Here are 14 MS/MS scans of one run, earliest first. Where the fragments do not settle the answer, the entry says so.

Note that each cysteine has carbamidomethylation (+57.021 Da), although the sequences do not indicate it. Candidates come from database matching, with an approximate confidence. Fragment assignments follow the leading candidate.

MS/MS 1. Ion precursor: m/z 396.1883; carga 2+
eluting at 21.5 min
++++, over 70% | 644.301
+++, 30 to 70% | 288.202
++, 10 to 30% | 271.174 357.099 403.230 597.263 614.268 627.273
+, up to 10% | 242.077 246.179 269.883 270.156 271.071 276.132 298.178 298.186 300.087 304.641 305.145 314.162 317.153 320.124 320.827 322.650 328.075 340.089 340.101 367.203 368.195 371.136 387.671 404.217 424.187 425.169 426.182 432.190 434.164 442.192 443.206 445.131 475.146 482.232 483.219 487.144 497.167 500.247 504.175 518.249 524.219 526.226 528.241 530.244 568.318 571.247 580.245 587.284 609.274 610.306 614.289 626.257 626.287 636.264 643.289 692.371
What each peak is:
mz,ion
242.08,internal GSD[-18.0106]
271.17,y2-NH3
288.20,y2
322.65,y6++
371.14,b4-H2O
387.67,parent-NH3++
403.23,y3
482.23,y4-H2O
483.22,y4-NH3
500.25,y4
504.18,b5
587.28,y5
626.29,y6-H2O
627.27,y6-NH3
644.30,y6
Suggested sequence: FGSD[-18.0106]DLR
ID confidence: more likely than not, 80%
Other possibilities: FGS[-18.0106]DDLR (less likely, 5%)

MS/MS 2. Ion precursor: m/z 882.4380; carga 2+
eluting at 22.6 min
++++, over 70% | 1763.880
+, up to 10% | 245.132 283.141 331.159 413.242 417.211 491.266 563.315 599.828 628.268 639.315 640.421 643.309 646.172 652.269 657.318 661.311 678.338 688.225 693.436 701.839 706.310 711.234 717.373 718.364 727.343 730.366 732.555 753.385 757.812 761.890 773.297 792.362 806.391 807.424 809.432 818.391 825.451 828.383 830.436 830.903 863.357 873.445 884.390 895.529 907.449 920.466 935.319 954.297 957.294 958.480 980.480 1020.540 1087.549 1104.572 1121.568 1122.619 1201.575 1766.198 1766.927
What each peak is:
mz,ion
331.16,b3
563.32,y5
643.31,b6
661.31,y6-NH3
678.34,y6
717.37,y13++
806.39,y7
873.45,parent-H2O++
907.45,y8
958.48,b9
1020.54,y9
1104.57,y10-NH3
1121.57,y10
1201.58,b11
1763.88,parent
Suggested sequence: DKSPNTTITQN[+0.9840]SLTSR
ID confidence: highly likely, 85%
Other possibilities: none close
Monoisotopic mass: 1762.8697 Da; Explained intensity: 62%; Stretches of unproven order: D1-S3, P4-T6, S12-R16

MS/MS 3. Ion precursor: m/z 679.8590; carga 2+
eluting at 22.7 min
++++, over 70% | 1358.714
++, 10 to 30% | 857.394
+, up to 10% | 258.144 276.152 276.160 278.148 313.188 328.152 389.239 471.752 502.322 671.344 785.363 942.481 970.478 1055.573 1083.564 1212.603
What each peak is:
mz,ion
258.14,y2-H2O
276.15,y2
328.15,internal PET
389.24,y3
502.32,y4
671.34,parent-NH3++
857.39,b8
942.48,a9
970.48,b9
1055.57,a10
1083.56,b10
1212.60,b11
1358.71,parent
Suggested sequence: CARPETAALIEK
ID confidence: highly likely, 90%
Other possibilities: none close
Monoisotopic mass: 1357.7024 Da; Explained intensity: 94%; Stretches of unproven order: C1-A8

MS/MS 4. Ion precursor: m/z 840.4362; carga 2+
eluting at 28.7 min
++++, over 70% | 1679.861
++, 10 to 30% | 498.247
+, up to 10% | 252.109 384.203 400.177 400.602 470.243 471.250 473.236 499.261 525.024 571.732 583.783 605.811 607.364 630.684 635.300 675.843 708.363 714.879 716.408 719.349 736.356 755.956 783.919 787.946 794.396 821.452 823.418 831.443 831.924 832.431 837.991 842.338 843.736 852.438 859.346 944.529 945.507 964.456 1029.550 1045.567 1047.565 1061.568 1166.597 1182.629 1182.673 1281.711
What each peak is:
mz,ion
252.11,b3
384.20,internal HFV
498.25,b5
635.30,b6
708.36,a7
714.88,y14++
716.41,y8
736.36,b7
831.44,y9
831.92,parent-NH3++
944.53,y10
964.46,b9
1045.57,y11
1182.63,y12
1281.71,y13
1679.86,parent
Suggested sequence: GGHFVHTLN[+0.9840]GSGLAVGR
ID confidence: highly likely, 90%
Other possibilities: none close
Monoisotopic mass: 1678.8540 Da; Explained intensity: 71%; Stretches of unproven order: G1-H3, G10-R17

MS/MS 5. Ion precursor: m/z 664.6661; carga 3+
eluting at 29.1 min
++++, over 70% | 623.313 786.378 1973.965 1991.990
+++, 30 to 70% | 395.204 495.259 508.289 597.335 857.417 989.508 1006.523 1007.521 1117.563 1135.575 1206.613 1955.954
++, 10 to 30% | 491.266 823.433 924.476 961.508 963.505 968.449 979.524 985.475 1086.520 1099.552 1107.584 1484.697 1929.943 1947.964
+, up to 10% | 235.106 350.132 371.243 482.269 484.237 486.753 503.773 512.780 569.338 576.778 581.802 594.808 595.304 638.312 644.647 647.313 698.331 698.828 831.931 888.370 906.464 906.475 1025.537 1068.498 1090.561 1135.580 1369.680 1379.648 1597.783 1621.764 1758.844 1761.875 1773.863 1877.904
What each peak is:
mz,ion
235.11,internal AY
350.13,internal AYD
371.24,b3
395.20,y3
484.24,y8-H2O++
491.27,y4-NH3
495.26,b9-H2O++
508.29,y4
569.34,a5
576.78,y10-NH3++
594.81,b11-H2O++
595.30,b11-NH3++
597.34,b5
623.31,y5
698.33,y12++
698.83,y12++ M+1
786.38,y6
823.43,b7
857.42,y7
906.46,b8-H2O
924.48,b8
968.45,y8-NH3
979.52,a9
985.48,y8
989.51,b9-H2O
1007.52,b9
1068.50,y9
1107.58,a10
1117.56,b10-H2O
1135.58,b10
1206.61,b11
1369.68,b12
1484.70,b13
1597.78,b14
1621.76,y14
1991.99,parent
Suggested sequence: LTRPEPETT[-18.0106]QAYDLGYR
ID confidence: more likely than not, 80%
Other possibilities: LTRPEPET[-18.0106]TQAYDLGYR (less likely, 10%)

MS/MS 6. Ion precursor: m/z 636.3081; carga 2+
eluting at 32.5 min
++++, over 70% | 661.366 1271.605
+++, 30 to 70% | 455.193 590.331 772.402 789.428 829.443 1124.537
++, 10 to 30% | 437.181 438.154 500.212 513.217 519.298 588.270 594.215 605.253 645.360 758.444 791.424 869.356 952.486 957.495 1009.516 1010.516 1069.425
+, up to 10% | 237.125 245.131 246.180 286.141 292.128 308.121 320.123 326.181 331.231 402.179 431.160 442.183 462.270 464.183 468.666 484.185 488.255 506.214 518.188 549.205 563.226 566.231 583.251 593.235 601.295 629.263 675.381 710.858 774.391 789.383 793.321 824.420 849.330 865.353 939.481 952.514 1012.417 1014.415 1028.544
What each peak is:
mz,ion
292.13,a3
320.12,b3
331.23,y3
462.27,y4
519.30,y5
590.33,y6
593.24,b5-H2O
594.22,b5-NH3
661.37,y7
772.40,y8-NH3
789.43,y8
793.32,b8-NH3
952.49,y9
1009.52,y10
1012.42,b10
1124.54,y11
1271.61,parent
Suggested sequence: FN[+0.9840]GYQAAGMAIK
ID confidence: almost certain, 99%
Other possibilities: none close
Monoisotopic mass: 1270.6016 Da; Explained intensity: 48%; Stretches of unproven order: I11-K12

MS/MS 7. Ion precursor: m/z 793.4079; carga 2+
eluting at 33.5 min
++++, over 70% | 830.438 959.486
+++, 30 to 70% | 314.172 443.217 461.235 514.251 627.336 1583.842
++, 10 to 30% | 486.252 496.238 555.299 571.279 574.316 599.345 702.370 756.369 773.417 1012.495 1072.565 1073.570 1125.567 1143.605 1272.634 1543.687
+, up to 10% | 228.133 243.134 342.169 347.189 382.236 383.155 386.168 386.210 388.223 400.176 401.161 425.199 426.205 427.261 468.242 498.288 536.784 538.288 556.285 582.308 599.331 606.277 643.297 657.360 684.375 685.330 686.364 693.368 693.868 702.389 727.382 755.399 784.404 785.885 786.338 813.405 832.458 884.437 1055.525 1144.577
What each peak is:
mz,ion
228.13,internal IN
243.13,internal EL
314.17,b3
347.19,y3
386.17,internal EGAQ
425.20,b4-H2O
443.22,b4
461.24,y4
486.25,a5
496.24,b5-H2O
514.25,b5
536.78,y10++
574.32,y5
599.35,a6
627.34,b6
684.38,y6-H2O
693.37,y13++
693.87,y13++ M+1
702.37,y6
755.40,y7-H2O
756.37,b7
773.42,y7
784.40,parent-H2O++
813.41,b8
830.44,y8
884.44,b9
959.49,y9
1012.50,b10
1055.53,y10-NH3
1072.57,y10
1073.57,y10 M+1
1125.57,b11
1143.61,y11
1272.63,y12
Suggested sequence: AELEALEGAQINEAK
ID confidence: almost certain, 99%
Other possibilities: none close
Monoisotopic mass: 1584.7995 Da; Explained intensity: 73%; Stretches of unproven order: A1-E2, E13-K15

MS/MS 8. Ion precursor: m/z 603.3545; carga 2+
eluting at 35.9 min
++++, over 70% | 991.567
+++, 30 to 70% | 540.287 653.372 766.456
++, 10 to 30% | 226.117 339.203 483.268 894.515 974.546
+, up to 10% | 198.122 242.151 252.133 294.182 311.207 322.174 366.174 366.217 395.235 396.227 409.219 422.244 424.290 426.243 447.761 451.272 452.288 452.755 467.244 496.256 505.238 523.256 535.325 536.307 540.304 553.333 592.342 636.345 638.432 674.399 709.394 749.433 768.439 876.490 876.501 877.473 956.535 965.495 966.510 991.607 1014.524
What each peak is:
mz,ion
198.12,internal PQ-CO
226.12,internal PQ
242.15,internal QL
252.13,internal AT[-18.0106]P
294.18,b3-H2O
339.20,internal LPQ
409.22,y4-NH3
422.24,b4-H2O
426.24,y4
447.76,y9++
452.29,internal LPQL
483.27,y5
523.26,y6-NH3
535.33,b5-H2O
536.31,b5-NH3
540.29,y6
553.33,b5
636.35,y7-NH3
653.37,y7
749.43,y8-NH3
766.46,y8
876.50,y9-H2O
894.52,y9
974.55,y10-NH3
991.57,y10
Suggested sequence: TLPQLIGGAT[-18.0106]PR
ID confidence: highly likely, 85%
Other possibilities: none close
Monoisotopic mass: 1204.6928 Da; Explained intensity: 89%; Stretches of unproven order: T1-L2, A9-R12

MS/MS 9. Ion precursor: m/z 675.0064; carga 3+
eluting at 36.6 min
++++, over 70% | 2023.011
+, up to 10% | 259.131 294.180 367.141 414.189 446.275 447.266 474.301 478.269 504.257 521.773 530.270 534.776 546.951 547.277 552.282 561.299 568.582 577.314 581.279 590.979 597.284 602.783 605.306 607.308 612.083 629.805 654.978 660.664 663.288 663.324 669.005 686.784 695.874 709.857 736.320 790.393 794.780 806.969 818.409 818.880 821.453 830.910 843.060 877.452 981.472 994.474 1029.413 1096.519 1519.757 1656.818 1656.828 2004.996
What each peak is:
mz,ion
446.28,y4
504.26,b5
521.77,b10++
561.30,y5
577.31,a6
597.28,y10++
605.31,b6
669.01,parent-H2O+++
709.86,y12++
821.45,y7
981.47,y8
1096.52,y9
1519.76,y13
1656.82,y14
2023.01,parent
Suggested sequence: D[-18.0106]GVLHTPKPDCFLDGITR
ID confidence: highly likely, 85%
Other possibilities: none close
Monoisotopic mass: 2021.9993 Da; Explained intensity: 74%; Stretches of unproven order: D1-L4, P7-K8, F12-L13, G15-R18

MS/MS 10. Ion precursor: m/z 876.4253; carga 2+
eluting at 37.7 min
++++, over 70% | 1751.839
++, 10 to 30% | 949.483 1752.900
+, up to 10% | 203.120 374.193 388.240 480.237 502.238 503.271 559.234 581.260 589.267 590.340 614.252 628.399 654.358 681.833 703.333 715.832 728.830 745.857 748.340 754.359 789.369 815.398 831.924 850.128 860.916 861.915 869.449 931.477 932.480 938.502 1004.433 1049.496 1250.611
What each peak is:
mz,ion
388.24,y3
502.24,b4
503.27,y4
589.27,b5
745.86,y13-NH3++
748.34,y6-NH3
754.36,y13++
789.37,b14++
931.48,y8-H2O
949.48,y8
1250.61,y11
1751.84,parent
Suggested sequence: MLQESVDALFDN[+0.9840]GRR
ID confidence: about even, 40%
Other possibilities: none close

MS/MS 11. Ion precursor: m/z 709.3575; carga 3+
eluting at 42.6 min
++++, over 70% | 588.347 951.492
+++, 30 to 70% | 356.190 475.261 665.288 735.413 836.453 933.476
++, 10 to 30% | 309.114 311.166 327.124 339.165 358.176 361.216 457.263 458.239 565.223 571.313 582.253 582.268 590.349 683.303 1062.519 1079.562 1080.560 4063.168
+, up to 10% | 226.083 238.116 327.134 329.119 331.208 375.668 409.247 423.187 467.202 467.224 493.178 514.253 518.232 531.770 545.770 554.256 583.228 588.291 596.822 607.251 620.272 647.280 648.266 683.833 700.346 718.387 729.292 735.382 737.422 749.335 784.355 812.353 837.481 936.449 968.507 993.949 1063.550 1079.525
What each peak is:
mz,ion
361.22,y3
458.24,y4-NH3
475.26,y4
531.77,y9-NH3++
571.31,y5-NH3
588.29,b10++
588.35,y5
596.82,y10++
718.39,y6-NH3
735.41,y6
836.45,y7
933.48,y8-H2O
951.49,y8
1062.52,y9-NH3
1079.56,y9
Suggested sequence: M[+15.9949]SAEKKQN[+0.9840]LQDTFLNSVR
ID confidence: about even, 50%
Other possibilities: M[+15.9949]SAEKKQ[+0.9840]NLQDTFLNSVR (less likely, 15%); M[+15.9949]SAEKKQNLQDTFLNSVR isolated at M+1 (less likely, 10%); M[+15.9949]SAEKKQNLQ[+0.9840]DTFLNSVR (less likely, 10%)

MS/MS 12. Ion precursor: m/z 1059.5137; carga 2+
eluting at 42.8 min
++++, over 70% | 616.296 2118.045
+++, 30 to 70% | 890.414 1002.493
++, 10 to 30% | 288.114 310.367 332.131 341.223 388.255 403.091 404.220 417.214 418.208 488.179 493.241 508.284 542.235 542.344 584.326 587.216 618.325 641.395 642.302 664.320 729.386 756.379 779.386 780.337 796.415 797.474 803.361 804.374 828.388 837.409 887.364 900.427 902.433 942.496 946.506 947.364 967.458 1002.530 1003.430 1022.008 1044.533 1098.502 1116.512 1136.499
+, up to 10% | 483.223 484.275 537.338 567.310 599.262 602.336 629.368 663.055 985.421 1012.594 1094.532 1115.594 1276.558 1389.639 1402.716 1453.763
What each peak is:
mz,ion
332.13,b3
404.22,y4
542.24,b5-H2O
599.26,y6-NH3
616.30,y6
729.39,y7
828.39,y16-H2O++
837.41,y16++
985.42,b10-H2O
1002.49,y9
1003.43,b10
1098.50,b11-H2O
1115.59,y10
1116.51,b11
1389.64,b13
1453.76,y14-H2O
Suggested sequence: AEMLN[+0.9840]SADAVILCLPDDAAK
ID confidence: more likely than not, 75%
Other possibilities: none close

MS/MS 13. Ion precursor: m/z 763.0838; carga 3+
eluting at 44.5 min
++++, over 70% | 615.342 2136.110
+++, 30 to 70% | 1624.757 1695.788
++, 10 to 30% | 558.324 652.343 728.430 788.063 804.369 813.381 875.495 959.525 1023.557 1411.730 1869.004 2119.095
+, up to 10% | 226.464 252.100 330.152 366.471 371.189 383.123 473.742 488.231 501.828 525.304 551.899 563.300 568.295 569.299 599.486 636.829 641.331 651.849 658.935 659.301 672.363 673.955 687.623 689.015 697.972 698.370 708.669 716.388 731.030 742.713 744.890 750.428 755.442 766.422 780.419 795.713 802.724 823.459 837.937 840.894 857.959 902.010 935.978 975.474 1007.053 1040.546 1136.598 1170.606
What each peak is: no assignments
Suggested sequence: no peptide assigned

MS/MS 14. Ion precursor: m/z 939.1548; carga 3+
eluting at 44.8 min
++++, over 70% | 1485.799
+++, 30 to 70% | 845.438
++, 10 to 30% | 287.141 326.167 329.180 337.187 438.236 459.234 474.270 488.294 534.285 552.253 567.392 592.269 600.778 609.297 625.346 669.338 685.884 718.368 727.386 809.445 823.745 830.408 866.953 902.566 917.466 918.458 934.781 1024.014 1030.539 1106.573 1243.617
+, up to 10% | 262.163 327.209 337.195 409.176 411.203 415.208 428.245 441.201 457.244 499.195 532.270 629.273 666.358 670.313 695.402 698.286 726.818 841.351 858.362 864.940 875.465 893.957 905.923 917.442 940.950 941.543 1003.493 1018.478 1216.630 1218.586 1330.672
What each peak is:
mz,ion
415.21,y7-NH3++
457.24,y4
459.23,y8++
474.27,b4
666.36,y12++
718.37,y6
845.44,b8
917.47,y8
1030.54,y9
1330.67,b12
1485.80,y14
Suggested sequence: FIVNGSNIN[+0.9840]QEIPGSLTLAQFNANPR
ID confidence: less likely, 35%
Other possibilities: FIVN[+0.9840]GSNINQEIPGSLTLAQFNANPR (less likely, 20%); FIVNGSNINQ[+0.9840]EIPGSLTLAQFNANPR (less likely, 15%); FIVNGSN[+0.9840]INQEIPGSLTLAQFNANPR (less likely, 10%)

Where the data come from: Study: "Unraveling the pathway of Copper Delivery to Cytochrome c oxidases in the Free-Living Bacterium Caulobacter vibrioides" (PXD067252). The origin of the sample is Caulobacter vibrioides NA1000. Conditions of this sample: strain: NA1000; material: whole cells. Proteins were cut into peptides with trypsin. The instrument was timsTOF Pro.